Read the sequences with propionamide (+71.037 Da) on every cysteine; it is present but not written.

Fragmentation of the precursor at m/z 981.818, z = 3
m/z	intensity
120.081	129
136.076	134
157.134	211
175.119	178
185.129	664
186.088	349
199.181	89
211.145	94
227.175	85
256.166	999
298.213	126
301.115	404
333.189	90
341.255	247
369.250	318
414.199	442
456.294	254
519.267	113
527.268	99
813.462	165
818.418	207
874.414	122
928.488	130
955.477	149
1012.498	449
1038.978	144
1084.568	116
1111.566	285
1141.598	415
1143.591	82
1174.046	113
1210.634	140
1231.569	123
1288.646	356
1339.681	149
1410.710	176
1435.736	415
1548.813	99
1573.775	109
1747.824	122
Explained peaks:
mz,ion
256.17,b3
185.13,b2
1012.50,y9
369.25,b4
1111.57,y10
341.26,a4
157.13,a2
818.42,y7
175.12,y1
1410.71,y13
1339.68,y12
955.48,y8
1038.98,y18++
1210.63,y11
136.08,immonium Y
298.21,ALL internal
1231.57,y22++
1747.82,y15
874.41,y15++
519.27,y4
1174.05,y21++
1573.78,y14
333.19,y3
199.18,LL-CO internal
227.18,LL internal
Shortlist:
1) LAALLDGNVDDVCYAEVVGHGEIWSAR | 99%
Mods: only the fixed ones
Calculated monoisotopic mass: 2942.4233 Da
Matched intensity: 61%
Cleavages seen: 18 of 26
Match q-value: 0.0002

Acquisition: Cleavage enzyme: trypsin. Measured on Q Exactive.